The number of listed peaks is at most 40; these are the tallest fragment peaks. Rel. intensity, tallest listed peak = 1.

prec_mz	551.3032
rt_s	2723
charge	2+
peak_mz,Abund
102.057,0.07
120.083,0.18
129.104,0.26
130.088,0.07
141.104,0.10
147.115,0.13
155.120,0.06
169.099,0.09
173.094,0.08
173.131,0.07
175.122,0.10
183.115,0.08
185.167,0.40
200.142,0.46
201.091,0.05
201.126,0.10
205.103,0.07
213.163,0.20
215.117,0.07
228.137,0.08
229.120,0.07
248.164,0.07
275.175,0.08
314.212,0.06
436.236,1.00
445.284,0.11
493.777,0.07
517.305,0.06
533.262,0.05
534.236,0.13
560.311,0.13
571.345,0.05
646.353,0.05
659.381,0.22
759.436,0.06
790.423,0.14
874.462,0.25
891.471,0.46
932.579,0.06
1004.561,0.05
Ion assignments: 102.06 = imm(E), 129.10 = y1-H2O, 130.09 = y1-NH3, 147.12 = y1, 200.14 = a2, 228.14 = b2, 275.18 = y3, 517.31 = y5, 646.35 = y6, 759.44 = y7, 874.46 = y8
Sequence: NIDLELEAGK
Estimated confidence: almost certain, 99%
Elemental formula: C47H80N12O18
Explained intensity: 26%
Backbone bonds with an ion: 6 of 9
Precursor neutral mass: 1100.592 Da
Residues the ladder does not order: N1-I2, L6-E7, A8-G9

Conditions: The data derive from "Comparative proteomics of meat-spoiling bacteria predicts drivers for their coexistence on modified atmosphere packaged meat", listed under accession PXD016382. Sample details: material: bacterial cells; medium: meat simulation medium; time: exponential growth phase. Protein cleavage by trypsin. Acquisition details: instrument Q Exactive HF-X, fragmentation HCD.